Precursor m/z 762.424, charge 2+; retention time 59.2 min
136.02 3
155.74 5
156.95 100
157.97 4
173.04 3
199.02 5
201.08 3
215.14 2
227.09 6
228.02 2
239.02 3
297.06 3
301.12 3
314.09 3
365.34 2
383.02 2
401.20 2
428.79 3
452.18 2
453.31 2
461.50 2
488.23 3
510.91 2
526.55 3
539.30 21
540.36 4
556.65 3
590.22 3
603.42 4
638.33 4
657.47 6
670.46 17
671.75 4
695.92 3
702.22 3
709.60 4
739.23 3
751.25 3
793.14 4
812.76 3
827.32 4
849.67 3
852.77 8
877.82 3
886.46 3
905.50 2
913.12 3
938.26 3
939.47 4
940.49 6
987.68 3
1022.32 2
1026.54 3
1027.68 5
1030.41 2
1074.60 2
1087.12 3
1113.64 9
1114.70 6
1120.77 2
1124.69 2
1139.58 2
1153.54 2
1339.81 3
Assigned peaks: a2 156.95 | y2 215.14 | y5 539.30 | y5 iso1 540.36 | y6 638.33 | y13 2+ 670.46 | b9 886.46 | y9 939.47 | y10 1026.54 | y11 1113.64 | y11 iso1 1114.70 | y13 1339.81
Ranking:
#1 AIPESSSTLVPRAPV (99%)
Formula: C67H114N18O22 | Calculated monoisotopic mass: 1522.8355 Da | Share of listed intensity explained: 52% | Backbone bonds with an ion: 7 of 14 | Order not shown by the fragments: A1-I2, P3-E4, S7-L9, P11-A13, P14-V15

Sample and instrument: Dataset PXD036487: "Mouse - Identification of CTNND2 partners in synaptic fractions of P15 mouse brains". The sample material stems from Mus musculus. Recorded for this sample: strain: Swiss; material: brain synaptic membrane fraction; time: postnatal day 15. Peptides were produced with trypsin as the protease. The peptide ions were fragmented by HCD; the mass spectrometer was Orbitrap Fusion. Low-resolution MS/MS; allow 0.5 m/z on fragment masses.